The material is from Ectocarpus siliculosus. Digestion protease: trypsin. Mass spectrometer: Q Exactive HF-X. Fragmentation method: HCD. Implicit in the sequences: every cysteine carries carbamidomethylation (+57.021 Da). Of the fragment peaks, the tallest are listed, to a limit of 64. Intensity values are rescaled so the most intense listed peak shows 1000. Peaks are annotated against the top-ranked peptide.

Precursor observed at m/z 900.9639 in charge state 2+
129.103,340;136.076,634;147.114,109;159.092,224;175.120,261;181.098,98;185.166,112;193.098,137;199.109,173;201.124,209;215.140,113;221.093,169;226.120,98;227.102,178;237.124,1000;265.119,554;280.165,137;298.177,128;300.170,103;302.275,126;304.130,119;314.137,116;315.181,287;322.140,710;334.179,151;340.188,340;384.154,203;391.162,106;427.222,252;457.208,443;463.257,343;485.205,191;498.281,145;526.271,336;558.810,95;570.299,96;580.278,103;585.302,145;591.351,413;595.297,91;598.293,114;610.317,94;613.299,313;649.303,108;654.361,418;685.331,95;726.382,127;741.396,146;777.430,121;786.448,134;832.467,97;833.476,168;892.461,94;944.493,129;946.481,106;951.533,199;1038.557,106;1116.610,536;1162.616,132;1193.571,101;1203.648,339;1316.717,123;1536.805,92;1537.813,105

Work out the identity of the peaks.
237.124	a2
322.140	b3
136.076	imm. Y
265.119	b2
1116.610	y9
457.208	a4
654.361	int(PELWK)
591.351	y5
463.257	y4
340.188	int(PEL)
1203.648	y10
526.271	int(PELW)
315.181	int(WK)
427.222	int(LSPE)
159.092	imm. W
201.124	int(LS)
384.154	int(YGY)
485.205	b4
227.102	int(PE)
199.109	int(PT)
221.093	int(YG)
334.179	int(GYL)
193.098	int(YG-28)
280.165	int(LSP-18)
298.177	int(LSP)
1316.717	y11
777.430	y6
304.130	b3-18
314.137	int(SPE)
598.293	b5
1537.813	y13 isotope
580.278	b5-18
300.170	int(LW)
181.098	int(PT-18)
558.810	y9^2+
892.461	prec-17^2+
1536.805	y13

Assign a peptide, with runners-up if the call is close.
TYGYLSPELWKPTVF, 0.99

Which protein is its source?
Small ribosomal subunit protein uS5 (Esi_0345_0012, D7FYI4), residues 244 to 258.

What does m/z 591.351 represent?
m/z 591.351: y5, the last 5 residues (KPTVF), charge 1+.